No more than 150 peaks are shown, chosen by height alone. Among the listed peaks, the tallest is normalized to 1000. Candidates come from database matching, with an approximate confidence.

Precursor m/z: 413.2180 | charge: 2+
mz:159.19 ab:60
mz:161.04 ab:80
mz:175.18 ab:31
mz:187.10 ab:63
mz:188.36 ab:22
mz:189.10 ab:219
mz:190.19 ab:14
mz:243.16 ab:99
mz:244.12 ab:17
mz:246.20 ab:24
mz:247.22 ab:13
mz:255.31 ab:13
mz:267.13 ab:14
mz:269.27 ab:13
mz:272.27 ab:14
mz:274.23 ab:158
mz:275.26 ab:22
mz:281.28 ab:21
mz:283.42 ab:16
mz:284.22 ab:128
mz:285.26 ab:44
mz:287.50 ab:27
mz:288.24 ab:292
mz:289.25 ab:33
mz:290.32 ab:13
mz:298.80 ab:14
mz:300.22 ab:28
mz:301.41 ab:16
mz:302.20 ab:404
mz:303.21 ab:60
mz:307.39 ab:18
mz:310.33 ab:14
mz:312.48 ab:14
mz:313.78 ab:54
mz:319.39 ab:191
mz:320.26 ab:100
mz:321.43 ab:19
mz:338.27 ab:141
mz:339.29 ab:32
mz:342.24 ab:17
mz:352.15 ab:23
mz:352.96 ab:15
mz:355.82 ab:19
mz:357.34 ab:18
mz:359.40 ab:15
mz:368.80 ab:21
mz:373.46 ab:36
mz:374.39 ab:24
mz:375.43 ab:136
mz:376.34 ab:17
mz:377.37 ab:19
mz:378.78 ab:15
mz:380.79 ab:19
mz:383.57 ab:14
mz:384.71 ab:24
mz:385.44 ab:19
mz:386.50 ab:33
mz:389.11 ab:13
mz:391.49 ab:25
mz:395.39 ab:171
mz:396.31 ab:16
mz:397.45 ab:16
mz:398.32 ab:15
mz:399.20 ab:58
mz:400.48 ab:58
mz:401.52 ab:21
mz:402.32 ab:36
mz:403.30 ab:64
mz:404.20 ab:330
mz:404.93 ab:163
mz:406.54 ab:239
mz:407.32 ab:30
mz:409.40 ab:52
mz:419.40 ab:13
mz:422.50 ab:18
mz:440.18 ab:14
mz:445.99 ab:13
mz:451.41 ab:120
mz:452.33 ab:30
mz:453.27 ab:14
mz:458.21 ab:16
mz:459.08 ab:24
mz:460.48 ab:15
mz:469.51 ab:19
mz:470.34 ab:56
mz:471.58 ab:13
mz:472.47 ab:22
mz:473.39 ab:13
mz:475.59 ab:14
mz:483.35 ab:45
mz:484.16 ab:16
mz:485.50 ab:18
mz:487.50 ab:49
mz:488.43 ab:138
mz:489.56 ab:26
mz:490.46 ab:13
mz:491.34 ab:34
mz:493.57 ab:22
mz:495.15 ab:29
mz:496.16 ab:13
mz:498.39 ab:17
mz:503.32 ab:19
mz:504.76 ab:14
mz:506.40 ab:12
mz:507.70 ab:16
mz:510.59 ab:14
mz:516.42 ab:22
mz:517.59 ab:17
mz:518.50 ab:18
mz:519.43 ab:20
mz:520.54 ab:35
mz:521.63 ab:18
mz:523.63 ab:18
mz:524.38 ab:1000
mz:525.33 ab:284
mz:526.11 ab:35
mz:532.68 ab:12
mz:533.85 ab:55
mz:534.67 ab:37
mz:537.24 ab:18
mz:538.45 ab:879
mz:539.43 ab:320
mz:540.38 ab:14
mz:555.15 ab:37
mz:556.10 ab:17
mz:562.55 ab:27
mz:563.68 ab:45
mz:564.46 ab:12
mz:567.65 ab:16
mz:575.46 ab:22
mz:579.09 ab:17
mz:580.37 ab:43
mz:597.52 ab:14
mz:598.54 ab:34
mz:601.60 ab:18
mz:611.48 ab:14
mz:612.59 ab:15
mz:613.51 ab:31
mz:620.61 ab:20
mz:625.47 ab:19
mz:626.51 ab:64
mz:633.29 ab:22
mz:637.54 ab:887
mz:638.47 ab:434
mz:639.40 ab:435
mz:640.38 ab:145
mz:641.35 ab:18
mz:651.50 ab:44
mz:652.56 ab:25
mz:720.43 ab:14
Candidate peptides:
1) GMVSLYR (near certain, 99%)
Formula: C36H60N10O10S
Precursor mass error: -0.0 ppm
Neutral mass: 824.421 Da
Order not fixed by the main ion series: G1-M2
Ions assigned:
mz,ion
175.18,y1
189.10,b2
288.24,b3
319.39,y5^2+
338.27,y2
375.43,b4
376.34,b4 isotope
404.20,p-H2O^2+
451.41,y3
452.33,y3 isotope
470.34,b5-H2O
488.43,b5
489.56,b5 isotope
538.45,y4
539.43,y4 isotope
637.54,y5
638.47,y5 isotope
651.50,b6

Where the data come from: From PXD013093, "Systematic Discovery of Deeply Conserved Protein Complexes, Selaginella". Material from Selaginella moellendorffii was analysed. Recorded for this sample: run type: fraction series; material: green tissue; extract: native protein extract, size exclusion chromatography; fraction: SEC fraction 20. The proteins were cleaved with trypsin. The instrument was Orbitrap Fusion Lumos. Low-resolution MS/MS; allow 0.5 m/z on fragment masses.